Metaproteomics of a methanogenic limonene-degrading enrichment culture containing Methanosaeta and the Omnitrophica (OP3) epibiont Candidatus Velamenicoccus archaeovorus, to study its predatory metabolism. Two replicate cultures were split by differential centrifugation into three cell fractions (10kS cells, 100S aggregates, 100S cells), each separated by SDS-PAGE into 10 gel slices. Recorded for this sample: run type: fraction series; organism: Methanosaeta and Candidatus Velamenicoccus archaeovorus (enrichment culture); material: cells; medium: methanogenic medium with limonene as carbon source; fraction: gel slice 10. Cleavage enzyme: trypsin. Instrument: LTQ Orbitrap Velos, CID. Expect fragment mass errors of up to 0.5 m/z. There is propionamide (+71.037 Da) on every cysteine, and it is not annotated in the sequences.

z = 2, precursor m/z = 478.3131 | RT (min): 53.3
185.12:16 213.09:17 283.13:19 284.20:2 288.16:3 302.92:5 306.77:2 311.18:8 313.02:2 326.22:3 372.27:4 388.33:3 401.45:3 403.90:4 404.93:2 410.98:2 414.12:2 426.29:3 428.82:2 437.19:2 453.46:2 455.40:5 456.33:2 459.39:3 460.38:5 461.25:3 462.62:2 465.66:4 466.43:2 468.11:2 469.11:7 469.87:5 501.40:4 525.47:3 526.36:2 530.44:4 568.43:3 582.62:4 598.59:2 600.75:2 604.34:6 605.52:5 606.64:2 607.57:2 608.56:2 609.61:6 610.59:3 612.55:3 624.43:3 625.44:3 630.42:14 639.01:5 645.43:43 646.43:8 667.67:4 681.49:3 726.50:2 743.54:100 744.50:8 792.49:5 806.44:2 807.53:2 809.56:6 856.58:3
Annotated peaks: {"a2": 185.12, "b2": 213.09, "b3": 326.22, "y3": 388.33, "b4": 455.40, "b4 M+1": 456.33, "y4": 501.40, "b5": 568.43, "y5": 630.42, "b6": 681.49, "y6-NH3": 726.50, "y6": 743.54, "y6 M+1": 744.50, "b7-NH3": 792.49, "b7": 809.56, "y7": 856.58}
First choice: VILELLQK
Chance of being right: 0.99
Modifications: none
Elemental formula: C45H82N10O12
Intensity explained: 47%
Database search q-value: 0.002
Measured neutral mass: 954.612 Da
Residues whose order the peaks leave open: none